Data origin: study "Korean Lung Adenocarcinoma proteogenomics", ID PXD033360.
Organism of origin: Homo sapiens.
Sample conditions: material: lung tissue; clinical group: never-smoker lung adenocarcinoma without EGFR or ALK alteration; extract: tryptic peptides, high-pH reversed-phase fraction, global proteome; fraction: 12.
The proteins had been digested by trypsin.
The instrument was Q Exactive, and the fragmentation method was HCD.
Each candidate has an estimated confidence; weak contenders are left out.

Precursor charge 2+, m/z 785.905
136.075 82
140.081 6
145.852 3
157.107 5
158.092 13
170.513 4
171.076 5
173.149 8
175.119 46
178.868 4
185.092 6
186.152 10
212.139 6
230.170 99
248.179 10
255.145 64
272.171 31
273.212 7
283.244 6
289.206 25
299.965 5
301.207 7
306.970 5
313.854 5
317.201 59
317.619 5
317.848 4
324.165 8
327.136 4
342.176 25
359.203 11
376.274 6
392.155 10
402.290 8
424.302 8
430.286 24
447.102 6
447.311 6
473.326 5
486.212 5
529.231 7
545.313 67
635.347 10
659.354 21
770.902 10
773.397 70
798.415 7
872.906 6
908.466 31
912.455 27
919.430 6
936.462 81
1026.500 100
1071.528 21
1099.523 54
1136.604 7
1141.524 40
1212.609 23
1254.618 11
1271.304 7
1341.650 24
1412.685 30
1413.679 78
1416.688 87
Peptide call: [TMT6plex]-SLDNGGYYISPR
Estimated confidence: 99%
Elemental formula: C67[13C]4H108N17[15N]O22 | Theoretical neutral mass: 1569.7990 Da | Share of listed intensity explained: 73% | Cleavages seen: 10 of 11 | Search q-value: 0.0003 | Source protein: Tyrosine-protein kinase Lyn (LYN, P07948) | Protein positions: 187-198 | Species: Homo sapiens | Residues whose order the peaks leave open: none
Identified fragments: 136.075 = immonium Y, 157.107 = y1-H2O+, 158.092 = y1-NH3+, 175.119 = y1+, 185.092 = internal SP, 230.170 = whole tag, 255.145 = y2-NH3+, 272.171 = y2+, 289.206 = a1+, 317.201 = b1+, 327.136 = internal YY, 342.176 = y3-NH3+, 359.203 = y3+, 392.155 = internal NGGY, 402.290 = a2+, 430.286 = b2+, 545.313 = b3+, 635.347 = y5+, 659.354 = b4+, 773.397 = b6+, 798.415 = y6+, 908.466 = a7+, 912.455 = y8+, 919.430 = b7-NH3+, 936.462 = b7+, 1026.500 = y9+, 1071.528 = a8+, 1099.523 = b8+, 1141.524 = y10+, 1212.609 = b9+, 1254.618 = y11+